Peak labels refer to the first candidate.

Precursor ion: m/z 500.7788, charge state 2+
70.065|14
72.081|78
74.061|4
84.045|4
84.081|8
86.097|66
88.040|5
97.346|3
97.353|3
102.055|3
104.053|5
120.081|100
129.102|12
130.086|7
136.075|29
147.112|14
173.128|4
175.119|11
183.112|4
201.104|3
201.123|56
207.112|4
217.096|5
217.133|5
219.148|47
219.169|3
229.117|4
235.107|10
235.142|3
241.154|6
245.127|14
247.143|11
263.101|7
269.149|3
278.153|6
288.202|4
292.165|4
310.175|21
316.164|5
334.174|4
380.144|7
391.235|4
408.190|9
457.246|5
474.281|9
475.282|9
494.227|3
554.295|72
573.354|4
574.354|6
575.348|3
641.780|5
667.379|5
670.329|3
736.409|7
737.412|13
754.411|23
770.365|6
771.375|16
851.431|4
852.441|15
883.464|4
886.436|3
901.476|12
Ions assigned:
70.07,imm. P
72.08,imm. V
84.08,imm. K-NH3
86.10,imm. L/I
120.08,imm. F
129.10,y1-H2O
130.09,y1-NH3
136.08,imm. Y
147.11,y1
173.13,int SI-CO
183.11,int SI-H2O
201.12,int SI
207.11,int FS-CO
217.10,int FS-H2O
217.13,int PF-CO
219.15,a2
235.11,int FS
245.13,int PF
247.14,b2
292.17,y2-H2O
310.18,y2
316.16,b3-H2O
334.17,b3
408.19,int PFY
457.25,y3
554.30,y4
667.38,y5
754.41,y6
883.46,y7-H2O
901.48,y7
Proposed peptides:
1. VFSIPFYK	0.99
PTMs: none | Molecular formula: C52H73N9O11 | Theoretical neutral mass: 999.5430 Da | Precursor error: +0.1 ppm | Share of listed intensity explained: 77% | Bond coverage: 7 of 7 | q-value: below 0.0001 | Residues whose order the peaks leave open: none

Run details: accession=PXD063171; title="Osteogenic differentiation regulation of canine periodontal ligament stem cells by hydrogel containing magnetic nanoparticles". The analysed material came from Canis lupus lupus. Conditions of this sample: material: periodontal ligament stem cells. Cleavage enzyme: trypsin. What were the spectra measured on? Q Exactive.